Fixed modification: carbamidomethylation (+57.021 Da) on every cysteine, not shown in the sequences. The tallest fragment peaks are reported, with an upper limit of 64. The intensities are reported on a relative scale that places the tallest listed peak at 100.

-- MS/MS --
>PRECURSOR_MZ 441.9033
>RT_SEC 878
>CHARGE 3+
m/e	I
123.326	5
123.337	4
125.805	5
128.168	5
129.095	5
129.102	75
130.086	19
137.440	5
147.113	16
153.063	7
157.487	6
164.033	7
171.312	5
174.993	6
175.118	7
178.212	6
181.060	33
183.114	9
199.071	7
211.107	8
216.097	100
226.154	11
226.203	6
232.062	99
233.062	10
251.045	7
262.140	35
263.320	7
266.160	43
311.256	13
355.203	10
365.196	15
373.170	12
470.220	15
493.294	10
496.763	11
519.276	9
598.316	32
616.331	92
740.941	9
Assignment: SQVQHKPKEDK [99%]
Mods: none | Chemical formula: C56H94N18O19 | Monoisotopic mass: 1322.6943 Da | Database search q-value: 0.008 | From protein: 1-phosphatidylinositol 4,5-bisphosphate phosphodiesterase delta-1 (Plcd1, P10688) | Precursor neutral mass: 1322.688 Da | Order taken from the database: S1-Q2, V3-K6, K8-E9
Ions assigned:
* 147.113 = y1+
* 262.140 = y2+
* 519.276 = y4+
* 616.331 = y5+
* 216.097 = b2+
* 129.102 = y1-H2O+
* 130.086 = y1-NH3+
* 373.170 = y3-H2O+
* 598.316 = y5-H2O+
* 496.763 = y8-NH3++
* 199.071 = b2-NH3+
* 226.154 = int KP
* 266.160 = int HK
* 365.196 = int VQH

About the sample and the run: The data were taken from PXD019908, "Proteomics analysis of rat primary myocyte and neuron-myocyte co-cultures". Sample: Rattus norvegicus. Peptides were generated by digestion with trypsin. Measured on Q Exactive.